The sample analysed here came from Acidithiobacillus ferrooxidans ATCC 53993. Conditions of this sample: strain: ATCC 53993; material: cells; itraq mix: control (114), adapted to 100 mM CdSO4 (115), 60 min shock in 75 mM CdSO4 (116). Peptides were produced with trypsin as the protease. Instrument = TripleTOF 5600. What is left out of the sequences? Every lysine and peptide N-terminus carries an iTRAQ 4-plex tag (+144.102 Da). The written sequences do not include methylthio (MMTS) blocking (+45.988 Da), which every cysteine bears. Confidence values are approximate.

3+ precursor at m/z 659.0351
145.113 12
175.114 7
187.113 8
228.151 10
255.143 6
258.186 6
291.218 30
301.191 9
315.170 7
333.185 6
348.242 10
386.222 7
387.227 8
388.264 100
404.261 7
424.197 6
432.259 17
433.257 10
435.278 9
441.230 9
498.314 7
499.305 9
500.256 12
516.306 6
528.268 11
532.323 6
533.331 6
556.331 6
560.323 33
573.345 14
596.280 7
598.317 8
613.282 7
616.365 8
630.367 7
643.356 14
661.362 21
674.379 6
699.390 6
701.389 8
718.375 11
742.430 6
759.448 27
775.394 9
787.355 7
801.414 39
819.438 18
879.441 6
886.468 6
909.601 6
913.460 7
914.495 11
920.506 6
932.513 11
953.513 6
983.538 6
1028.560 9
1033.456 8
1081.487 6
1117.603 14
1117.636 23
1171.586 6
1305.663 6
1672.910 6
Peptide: STVQTGTLNAVVSGQPK
Confidence in the match: 0.99
Mods: only the fixed ones
Elemental formula: C79[13C]6H147N23[15N]2O28
Theoretical neutral mass: 1974.0989 Da
Precursor mass error: -7.8 ppm
Protein match: Ribonucleoside-diphosphate reductase (DN052_09530, A0A2W1KDW0)
Species: Acidithiobacillus ferrooxidans
Observed mass: 1974.083 Da
Peak identities:
145.113 12 none
175.114 7 none
187.113 8 none
228.151 10 none
255.143 6 none
258.186 6 none
291.218 30 y1
301.191 9 none
315.170 7 none
333.185 6 b2
348.242 10 none
386.222 7 none
387.227 8 none
388.264 100 y2
404.261 7 a3
424.197 6 none
432.259 17 b3
433.257 10 none
435.278 9 none
441.230 9 none
498.314 7 y3-H2O
499.305 9 y3-NH3
500.256 12 none
516.306 6 none
528.268 11 none
532.323 6 a4
533.331 6 none
556.331 6 y4-NH3
560.323 33 b4
573.345 14 y4
596.280 7 none
598.317 8 none
613.282 7 none
616.365 8 none
630.367 7 none
643.356 14 b5-H2O
661.362 21 b5
674.379 6 none
699.390 6 y13-H2O++
701.389 8 none
718.375 11 b6
742.430 6 y6-NH3
759.448 27 y6
775.394 9 none
787.355 7 none
801.414 39 b7-H2O
819.438 18 b7
879.441 6 none
886.468 6 none
909.601 6 none
913.460 7 none
914.495 11 b8-H2O
920.506 6 none
932.513 11 b8
953.513 6 none
983.538 6 none
1028.560 9 b9-H2O
1033.456 8 none
1081.487 6 none
1117.603 14 b10
1117.636 23 none
1171.586 6 none
1305.663 6 none
1672.910 6 none